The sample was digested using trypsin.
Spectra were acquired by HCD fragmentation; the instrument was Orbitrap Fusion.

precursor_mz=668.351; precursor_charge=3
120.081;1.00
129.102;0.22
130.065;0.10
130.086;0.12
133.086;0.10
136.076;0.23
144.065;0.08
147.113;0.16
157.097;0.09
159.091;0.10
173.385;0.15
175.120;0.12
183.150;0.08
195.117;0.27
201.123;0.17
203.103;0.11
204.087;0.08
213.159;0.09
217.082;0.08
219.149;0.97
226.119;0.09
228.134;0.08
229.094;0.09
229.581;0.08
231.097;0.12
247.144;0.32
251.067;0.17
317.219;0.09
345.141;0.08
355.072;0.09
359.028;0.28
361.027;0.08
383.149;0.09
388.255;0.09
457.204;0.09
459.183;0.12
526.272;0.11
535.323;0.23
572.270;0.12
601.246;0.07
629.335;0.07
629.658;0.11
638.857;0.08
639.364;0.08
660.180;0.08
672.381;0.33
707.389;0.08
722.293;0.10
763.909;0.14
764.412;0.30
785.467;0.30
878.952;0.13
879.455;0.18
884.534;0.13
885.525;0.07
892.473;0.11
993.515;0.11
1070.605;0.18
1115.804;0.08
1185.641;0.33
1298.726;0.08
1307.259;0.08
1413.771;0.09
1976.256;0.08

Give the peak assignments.
120.081,imm F
219.149,a2
1185.641,y10
672.381,y6
247.144,b2
785.467,y7
535.323,y5
129.102,y1-H2O
1070.605,y9
879.455,y15²⁺ 13C
147.113,y1
763.909,y13²⁺
878.952,y15²⁺
884.534,y8
231.097,TE internal
130.086,y1-NH3
459.183,TENN internal
203.103,TE-CO internal
159.091,imm W
229.094,NN internal
213.159,VI internal
317.219,y3
388.255,y4
457.204,NNID internal
228.134,NI internal
1298.726,y11
345.141,TEN internal

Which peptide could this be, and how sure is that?
VFTENNIDWVIHFAGLK, 99%